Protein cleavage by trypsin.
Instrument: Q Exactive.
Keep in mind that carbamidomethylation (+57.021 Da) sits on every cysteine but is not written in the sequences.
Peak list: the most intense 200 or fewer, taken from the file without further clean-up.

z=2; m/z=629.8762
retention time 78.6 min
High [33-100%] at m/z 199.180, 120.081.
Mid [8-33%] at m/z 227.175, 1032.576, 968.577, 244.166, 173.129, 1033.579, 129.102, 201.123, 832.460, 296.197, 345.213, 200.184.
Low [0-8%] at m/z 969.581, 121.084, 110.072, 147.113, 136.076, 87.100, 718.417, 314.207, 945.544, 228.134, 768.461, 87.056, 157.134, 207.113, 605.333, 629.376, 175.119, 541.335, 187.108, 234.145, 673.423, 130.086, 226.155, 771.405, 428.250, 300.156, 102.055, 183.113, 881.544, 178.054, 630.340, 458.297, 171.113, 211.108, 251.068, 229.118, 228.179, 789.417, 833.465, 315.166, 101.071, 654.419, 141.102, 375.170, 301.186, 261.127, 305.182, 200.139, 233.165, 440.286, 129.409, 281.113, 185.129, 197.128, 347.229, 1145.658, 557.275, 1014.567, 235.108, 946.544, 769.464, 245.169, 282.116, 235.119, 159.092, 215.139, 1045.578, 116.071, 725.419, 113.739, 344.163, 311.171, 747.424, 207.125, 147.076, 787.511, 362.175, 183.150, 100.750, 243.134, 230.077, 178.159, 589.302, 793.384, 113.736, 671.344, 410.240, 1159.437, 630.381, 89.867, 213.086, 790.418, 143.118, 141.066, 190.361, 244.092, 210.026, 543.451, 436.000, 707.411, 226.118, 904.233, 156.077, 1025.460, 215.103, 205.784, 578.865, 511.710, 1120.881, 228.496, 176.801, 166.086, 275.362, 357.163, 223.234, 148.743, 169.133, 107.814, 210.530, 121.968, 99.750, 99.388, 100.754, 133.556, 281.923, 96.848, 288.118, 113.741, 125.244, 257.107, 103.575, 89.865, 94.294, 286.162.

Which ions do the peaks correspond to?
87.056 [Imm-N], 129.102 [y1-H2O], 130.086 [y1-NH3], 147.113 [y1], 173.129 [int(IS-CO)], 183.113 [int(IS-H2O)], 197.128 [int(LT-H2O)], 199.180 [a2], 200.139 [int(LN-CO)], 200.184 [a2 isotope], 201.123 [int(IS)], 215.139 [int(LT)], 226.155 [y2-H2O], 227.175 [b2], 228.134 [int(LN)], 228.179 [b2 isotope], 244.166 [y2], 245.169 [y2 isotope], 261.127 [int(LM(+15.99))], 296.197 [b3-H2O], 314.207 [b3], 315.166 [int(SLN)], 344.163 [int(M(+15.99)LT-H2O)], 345.213 [y3], 362.175 [int(M(+15.99)LT)], 375.170 [int(NLM(+15.99))], 428.250 [int(ISLN)], 440.286 [y4-H2O], 458.297 [y4], 541.335 [b5], 605.333 [y5], 654.419 [b6], 718.417 [y6], 768.461 [y7-CH4SO], 769.464 [y7-CH4SO isotope], 832.460 [y7], 833.465 [y7 isotope], 881.544 [y8-CH4SO], 945.544 [y8], 946.544 [y8 isotope], 968.577 [y9-CH4SO], 969.581 [y9-CH4SO isotope], 1014.567 [y9-H2O], 1032.576 [y9], 1033.579 [y9 isotope], 1145.658 [y10]

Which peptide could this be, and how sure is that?
* IISLNLM(+15.99)LTPK | 99%